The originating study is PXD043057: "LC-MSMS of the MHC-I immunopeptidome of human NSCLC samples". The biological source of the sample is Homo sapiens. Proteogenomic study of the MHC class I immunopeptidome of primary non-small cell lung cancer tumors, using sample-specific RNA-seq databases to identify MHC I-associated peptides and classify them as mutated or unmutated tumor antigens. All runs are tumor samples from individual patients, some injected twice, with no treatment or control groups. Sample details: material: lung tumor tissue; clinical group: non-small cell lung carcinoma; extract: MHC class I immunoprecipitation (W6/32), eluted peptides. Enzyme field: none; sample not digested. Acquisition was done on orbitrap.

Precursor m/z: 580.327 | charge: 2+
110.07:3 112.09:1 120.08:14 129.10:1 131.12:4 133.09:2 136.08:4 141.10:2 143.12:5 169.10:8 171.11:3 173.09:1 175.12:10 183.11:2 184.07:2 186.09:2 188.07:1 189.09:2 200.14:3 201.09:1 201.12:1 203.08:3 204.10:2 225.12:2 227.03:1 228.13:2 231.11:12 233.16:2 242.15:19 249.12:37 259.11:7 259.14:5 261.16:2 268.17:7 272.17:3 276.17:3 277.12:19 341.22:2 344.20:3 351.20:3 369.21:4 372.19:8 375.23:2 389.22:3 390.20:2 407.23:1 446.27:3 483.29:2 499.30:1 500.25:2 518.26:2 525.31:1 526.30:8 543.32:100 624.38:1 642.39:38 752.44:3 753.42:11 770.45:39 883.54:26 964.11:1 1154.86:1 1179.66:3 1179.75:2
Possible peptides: {"EFLQVPAVTR": 0.99}
Mods: none | Molecular formula: C53H86N14O15 | Intensity explained: 87% | Cleavages seen: 8 of 9 | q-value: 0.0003 | Taxon: Homo sapiens | Neutral mass: 1158.639 Da | Order not fixed by the main ion series: E1-F2
Annotated peaks:
175.12,y1
276.17,y2
375.23,y3
446.27,y4
543.32,y5
272.17,y5++
642.39,y6
770.45,y7
883.54,y8
277.12,b2
390.20,b3
518.26,b4
259.14,y2-NH3
525.31,y5-H2O
526.30,y5-NH3
624.38,y6-H2O
752.44,y7-H2O
753.42,y7-NH3
259.11,b2-H2O
372.19,b3-H2O
500.25,b4-H2O
249.12,a2
141.10,internal PA-CO
143.12,internal AV-CO
169.10,internal PA
171.11,internal AV
183.11,internal VT-H2O
200.14,internal QV-CO
201.12,internal VT
228.13,internal QV
233.16,internal FL-CO
242.15,internal LQ
261.16,internal FL
268.17,internal VPA
341.22,internal LQV
369.21,internal PAVT
389.22,internal FLQ
112.09,imm. R-NH3
120.08,imm. F